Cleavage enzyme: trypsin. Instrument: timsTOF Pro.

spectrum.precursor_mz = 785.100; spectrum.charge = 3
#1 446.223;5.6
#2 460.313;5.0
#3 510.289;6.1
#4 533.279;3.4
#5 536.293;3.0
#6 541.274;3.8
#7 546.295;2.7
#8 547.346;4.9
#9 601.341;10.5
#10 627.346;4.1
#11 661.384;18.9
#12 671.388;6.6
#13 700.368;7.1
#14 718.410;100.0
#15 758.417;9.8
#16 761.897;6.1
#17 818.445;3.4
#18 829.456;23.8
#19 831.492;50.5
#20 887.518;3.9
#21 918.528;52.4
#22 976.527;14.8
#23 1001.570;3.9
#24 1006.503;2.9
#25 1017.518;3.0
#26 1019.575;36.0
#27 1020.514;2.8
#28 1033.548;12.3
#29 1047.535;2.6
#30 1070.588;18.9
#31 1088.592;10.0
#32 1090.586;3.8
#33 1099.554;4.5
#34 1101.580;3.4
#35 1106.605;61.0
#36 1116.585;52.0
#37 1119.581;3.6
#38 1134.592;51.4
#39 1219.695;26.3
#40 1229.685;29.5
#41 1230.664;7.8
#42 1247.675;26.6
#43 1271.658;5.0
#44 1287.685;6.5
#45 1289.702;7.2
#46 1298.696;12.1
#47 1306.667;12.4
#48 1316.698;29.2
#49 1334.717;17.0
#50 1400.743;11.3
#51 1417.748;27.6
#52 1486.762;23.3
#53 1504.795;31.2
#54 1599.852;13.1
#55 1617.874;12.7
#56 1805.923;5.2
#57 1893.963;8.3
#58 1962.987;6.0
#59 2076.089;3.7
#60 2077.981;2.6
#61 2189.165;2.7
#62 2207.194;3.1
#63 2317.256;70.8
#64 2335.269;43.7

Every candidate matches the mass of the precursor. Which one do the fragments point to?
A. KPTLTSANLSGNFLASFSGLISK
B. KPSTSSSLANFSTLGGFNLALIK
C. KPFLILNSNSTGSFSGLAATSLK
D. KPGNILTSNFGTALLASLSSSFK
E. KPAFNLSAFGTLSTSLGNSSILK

The answer is E.

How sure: 99%
Assignments:
- 460.313: y4
- 510.289: y10^2
- 541.274: b5-17
- 547.346: y5
- 601.341: y12-18^2
- 661.384: y6
- 671.388: b6
- 718.410: y7
- 758.417: b7
- 761.897: b15^2
- 818.445: b16^2
- 829.456: b8
- 831.492: y8
- 918.528: y9
- 976.527: b9
- 1001.570: y10-18
- 1019.575: y10
- 1033.548: b10
- 1047.535: b21^2
- 1088.592: y11-18
- 1106.605: y11
- 1116.585: b11-18
- 1134.592: b11
- 1219.695: y12
- 1229.685: b12-18
- 1230.664: b12-17
- 1247.675: b12
- 1316.698: b13-18
- 1334.717: b13
- 1417.748: b14-18
- 1504.795: b15-18
- 1617.874: b16-18
- 1893.963: b19
- 1962.987: b20-18
- 2076.089: b21-18
- 2189.165: b22-18
- 2207.194: b22